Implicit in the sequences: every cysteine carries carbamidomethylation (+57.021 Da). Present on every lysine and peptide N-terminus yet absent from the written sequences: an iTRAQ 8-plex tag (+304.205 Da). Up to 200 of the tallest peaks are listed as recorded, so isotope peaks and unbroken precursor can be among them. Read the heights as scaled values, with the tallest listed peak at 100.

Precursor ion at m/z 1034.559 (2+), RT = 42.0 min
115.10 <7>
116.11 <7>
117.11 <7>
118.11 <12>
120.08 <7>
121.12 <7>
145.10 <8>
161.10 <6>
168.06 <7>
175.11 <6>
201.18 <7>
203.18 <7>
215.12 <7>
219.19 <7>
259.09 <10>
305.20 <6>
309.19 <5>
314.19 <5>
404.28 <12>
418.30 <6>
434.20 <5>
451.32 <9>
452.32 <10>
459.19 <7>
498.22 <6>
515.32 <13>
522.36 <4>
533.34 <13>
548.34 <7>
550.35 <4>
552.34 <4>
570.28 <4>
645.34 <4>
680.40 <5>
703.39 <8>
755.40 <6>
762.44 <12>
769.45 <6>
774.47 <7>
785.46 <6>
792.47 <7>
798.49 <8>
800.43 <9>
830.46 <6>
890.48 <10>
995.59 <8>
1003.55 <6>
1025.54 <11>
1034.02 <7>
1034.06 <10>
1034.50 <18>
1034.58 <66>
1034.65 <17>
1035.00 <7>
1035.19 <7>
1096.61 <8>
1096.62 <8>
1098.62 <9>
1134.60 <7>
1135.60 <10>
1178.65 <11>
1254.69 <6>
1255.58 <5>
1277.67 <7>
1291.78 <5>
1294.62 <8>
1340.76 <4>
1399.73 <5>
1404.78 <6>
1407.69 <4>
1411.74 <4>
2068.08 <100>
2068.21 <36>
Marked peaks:
y4+: 515.32
y7+: 890.48
y9+: 1134.60
y10+: 1294.62
y11+: 1407.69
b1+: 404.28
b4+: 774.47
precursor-H2O++: 1025.54
precursor+: 2068.08
tag reporter: 115.10
tag reporter: 116.11
tag reporter: 117.11
tag reporter: 118.11
tag reporter: 121.12
Hits:
1) VEQLCPFPYDLVQR [highly likely, 90%]
Molecular formula: C87[13C]7H146N23[15N]O26S
Calculated mass: 2067.0766 Da

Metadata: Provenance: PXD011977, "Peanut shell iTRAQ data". Taxon: Arachis hypogaea. Conditions of this sample: run type: fraction series; material: shell; extract: high-pH reversed-phase peptide fraction; itraq channels: mixed treatment conditions. enzyme=trypsin. Instrument: TripleTOF 5600.